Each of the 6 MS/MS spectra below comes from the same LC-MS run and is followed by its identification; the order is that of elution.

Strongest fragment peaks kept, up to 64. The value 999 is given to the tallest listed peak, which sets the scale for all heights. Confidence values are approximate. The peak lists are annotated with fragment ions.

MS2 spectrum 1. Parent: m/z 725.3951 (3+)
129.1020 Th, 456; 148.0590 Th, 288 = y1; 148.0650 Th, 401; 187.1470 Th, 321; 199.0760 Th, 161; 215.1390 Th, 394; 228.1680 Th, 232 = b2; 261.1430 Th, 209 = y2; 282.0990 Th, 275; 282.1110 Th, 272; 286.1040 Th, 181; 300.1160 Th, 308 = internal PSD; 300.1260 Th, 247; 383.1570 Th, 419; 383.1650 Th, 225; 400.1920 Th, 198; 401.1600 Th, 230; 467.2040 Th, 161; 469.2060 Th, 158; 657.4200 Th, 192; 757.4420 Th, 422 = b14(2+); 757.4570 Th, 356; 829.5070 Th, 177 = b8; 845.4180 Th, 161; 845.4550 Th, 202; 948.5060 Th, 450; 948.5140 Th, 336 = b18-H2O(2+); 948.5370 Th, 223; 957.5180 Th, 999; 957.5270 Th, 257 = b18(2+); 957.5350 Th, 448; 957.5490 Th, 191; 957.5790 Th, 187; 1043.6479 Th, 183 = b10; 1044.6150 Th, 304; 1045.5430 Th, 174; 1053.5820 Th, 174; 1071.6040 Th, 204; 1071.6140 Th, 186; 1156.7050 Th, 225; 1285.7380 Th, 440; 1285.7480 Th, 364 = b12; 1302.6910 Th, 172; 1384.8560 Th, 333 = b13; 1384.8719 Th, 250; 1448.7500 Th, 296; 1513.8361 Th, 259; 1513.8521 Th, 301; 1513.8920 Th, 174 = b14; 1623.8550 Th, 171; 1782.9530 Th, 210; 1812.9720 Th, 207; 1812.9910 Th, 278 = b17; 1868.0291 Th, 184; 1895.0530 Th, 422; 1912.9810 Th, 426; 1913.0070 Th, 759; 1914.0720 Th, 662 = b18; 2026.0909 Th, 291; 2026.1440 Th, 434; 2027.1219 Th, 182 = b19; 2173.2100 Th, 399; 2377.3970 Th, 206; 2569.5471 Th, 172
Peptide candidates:
  VKTLTGKTITLEVEPSDTIE (90%)

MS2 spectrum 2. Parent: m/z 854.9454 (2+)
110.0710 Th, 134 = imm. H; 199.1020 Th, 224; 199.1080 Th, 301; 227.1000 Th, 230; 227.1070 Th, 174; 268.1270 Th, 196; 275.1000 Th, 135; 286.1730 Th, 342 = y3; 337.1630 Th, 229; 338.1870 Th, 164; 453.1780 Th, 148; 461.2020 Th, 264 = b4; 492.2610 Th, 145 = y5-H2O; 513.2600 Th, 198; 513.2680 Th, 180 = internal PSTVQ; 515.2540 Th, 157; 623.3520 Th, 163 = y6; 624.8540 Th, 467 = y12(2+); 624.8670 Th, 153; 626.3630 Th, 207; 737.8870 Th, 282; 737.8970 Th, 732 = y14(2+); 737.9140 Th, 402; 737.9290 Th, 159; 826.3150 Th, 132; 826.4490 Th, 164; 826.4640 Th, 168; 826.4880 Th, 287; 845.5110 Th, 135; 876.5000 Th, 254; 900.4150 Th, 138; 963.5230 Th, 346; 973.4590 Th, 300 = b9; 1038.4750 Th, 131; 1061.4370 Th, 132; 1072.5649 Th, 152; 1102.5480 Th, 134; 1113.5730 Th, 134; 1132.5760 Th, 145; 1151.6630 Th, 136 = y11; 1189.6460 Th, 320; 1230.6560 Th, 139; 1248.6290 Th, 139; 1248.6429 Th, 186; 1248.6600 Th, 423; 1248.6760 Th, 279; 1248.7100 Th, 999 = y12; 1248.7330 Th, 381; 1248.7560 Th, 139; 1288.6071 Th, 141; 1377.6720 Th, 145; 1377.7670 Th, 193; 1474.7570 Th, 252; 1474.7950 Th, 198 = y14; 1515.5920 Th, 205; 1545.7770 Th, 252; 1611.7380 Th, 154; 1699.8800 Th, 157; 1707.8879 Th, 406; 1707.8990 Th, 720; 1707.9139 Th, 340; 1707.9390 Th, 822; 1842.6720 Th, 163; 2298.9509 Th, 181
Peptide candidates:
  YAPEPSTVQILHSPAV (90%)

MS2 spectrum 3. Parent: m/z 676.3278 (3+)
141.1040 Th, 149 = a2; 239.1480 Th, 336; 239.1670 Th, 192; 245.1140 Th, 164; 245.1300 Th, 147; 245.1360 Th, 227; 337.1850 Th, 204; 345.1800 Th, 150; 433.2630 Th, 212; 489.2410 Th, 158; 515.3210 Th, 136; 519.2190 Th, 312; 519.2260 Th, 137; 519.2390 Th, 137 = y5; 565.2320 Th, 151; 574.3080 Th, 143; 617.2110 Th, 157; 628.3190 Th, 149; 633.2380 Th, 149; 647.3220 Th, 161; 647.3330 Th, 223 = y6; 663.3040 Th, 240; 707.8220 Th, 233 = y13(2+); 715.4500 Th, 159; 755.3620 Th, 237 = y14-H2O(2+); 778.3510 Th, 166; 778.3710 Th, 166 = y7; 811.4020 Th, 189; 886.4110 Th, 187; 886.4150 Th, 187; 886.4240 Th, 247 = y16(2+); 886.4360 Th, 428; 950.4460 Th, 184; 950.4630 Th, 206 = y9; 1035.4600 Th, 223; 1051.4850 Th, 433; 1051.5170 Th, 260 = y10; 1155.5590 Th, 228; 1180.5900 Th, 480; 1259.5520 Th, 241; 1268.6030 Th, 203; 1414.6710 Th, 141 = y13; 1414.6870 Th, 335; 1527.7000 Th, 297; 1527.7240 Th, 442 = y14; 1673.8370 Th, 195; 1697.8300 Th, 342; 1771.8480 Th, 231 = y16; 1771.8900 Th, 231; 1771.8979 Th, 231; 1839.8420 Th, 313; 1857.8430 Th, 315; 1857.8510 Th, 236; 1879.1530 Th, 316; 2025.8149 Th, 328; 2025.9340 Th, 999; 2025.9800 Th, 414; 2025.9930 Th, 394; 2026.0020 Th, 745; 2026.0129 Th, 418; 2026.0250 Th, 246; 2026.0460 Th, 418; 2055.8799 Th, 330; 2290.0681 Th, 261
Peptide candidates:
  APSPFLFSETTAMKCRSPG (90%)

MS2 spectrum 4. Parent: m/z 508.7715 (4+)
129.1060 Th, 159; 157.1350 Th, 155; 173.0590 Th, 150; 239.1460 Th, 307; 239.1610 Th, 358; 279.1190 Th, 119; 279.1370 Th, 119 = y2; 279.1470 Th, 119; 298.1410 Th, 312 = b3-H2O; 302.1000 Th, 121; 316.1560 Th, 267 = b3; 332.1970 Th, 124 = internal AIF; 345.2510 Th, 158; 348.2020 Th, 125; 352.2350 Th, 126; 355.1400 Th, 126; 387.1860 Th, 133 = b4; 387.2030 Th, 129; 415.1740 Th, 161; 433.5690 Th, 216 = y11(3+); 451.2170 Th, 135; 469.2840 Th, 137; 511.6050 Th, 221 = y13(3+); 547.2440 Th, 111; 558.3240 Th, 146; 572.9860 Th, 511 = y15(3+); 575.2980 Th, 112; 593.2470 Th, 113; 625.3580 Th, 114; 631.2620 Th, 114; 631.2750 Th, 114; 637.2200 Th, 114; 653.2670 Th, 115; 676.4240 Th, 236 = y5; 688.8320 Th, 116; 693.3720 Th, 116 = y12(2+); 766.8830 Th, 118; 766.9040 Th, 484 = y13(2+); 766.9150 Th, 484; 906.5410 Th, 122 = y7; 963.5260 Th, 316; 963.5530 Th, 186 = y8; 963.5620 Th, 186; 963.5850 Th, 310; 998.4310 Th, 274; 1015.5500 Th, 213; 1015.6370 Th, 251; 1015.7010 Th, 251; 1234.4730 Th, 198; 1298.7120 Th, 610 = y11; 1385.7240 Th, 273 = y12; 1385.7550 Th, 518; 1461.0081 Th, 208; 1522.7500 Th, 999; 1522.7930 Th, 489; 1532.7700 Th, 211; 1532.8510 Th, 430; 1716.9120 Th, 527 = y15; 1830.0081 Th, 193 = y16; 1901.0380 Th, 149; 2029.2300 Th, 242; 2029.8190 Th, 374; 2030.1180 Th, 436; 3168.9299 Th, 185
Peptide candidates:
  DSIAIFSPTHGMVIRKPY (99%)

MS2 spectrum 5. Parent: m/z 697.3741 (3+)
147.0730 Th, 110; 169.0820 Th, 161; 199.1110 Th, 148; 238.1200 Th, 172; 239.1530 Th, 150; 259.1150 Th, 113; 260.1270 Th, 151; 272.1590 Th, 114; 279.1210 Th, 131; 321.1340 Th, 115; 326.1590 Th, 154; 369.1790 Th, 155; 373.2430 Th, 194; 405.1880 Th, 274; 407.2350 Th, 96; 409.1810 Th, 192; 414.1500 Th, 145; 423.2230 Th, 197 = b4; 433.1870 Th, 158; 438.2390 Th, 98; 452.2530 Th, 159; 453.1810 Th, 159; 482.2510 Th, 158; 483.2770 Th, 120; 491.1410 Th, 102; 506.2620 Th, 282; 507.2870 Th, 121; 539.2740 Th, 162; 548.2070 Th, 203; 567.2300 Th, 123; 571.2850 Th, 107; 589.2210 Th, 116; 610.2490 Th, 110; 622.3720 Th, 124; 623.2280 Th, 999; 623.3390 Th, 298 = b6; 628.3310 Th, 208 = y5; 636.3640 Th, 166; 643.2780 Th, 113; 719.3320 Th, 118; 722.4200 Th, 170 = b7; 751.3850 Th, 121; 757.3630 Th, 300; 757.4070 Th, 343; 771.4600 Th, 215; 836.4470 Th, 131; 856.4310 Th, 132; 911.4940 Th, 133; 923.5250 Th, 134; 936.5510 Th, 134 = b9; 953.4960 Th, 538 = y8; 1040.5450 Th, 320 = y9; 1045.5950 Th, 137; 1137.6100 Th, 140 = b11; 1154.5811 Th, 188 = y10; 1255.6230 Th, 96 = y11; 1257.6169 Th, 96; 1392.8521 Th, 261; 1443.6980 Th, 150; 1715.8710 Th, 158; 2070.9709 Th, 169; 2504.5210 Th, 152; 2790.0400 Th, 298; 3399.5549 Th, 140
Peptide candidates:
  VPPEVTVLTNSPVELREPN (90%)

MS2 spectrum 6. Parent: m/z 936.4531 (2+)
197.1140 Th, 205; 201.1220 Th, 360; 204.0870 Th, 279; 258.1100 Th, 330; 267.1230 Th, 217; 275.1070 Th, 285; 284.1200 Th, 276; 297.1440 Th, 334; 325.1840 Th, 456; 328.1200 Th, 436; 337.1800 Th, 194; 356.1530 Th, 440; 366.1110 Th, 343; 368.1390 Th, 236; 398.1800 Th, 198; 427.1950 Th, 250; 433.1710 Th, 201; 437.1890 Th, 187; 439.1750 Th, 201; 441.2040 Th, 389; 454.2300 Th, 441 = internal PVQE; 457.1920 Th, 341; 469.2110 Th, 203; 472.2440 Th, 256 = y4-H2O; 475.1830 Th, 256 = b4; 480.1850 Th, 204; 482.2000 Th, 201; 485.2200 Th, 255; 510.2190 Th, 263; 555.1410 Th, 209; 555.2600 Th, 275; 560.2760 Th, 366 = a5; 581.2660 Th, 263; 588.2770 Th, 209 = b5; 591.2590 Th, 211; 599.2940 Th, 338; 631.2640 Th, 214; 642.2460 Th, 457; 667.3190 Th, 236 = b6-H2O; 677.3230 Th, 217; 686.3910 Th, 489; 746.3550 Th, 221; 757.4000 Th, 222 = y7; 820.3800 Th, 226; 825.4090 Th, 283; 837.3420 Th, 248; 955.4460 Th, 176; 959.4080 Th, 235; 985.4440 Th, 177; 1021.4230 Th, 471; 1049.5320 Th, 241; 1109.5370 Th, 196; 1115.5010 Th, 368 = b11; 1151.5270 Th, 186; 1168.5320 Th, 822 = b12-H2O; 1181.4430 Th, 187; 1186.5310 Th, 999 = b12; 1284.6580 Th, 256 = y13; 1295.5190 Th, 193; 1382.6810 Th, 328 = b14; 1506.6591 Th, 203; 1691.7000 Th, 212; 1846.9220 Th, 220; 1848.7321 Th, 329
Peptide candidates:
  FPDDLPGSNTAAPVQETL (90%)

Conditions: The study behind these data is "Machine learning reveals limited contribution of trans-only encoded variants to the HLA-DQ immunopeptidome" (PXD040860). Sample: Homo sapiens. Sample conditions: run type: fraction series; strain: IHW09052; material: HLA-homozygous B lymphoblastoid cells; medium: RPMI with 15% fetal bovine serum and sodium pyruvate; extract: HLA-DQ-bound peptides (SPVL3 antibody affinity eluate); fraction: RP-HPLC fraction 22. Proteolytic digestion was not part of the sample preparation. Source instrument: TripleTOF 5600.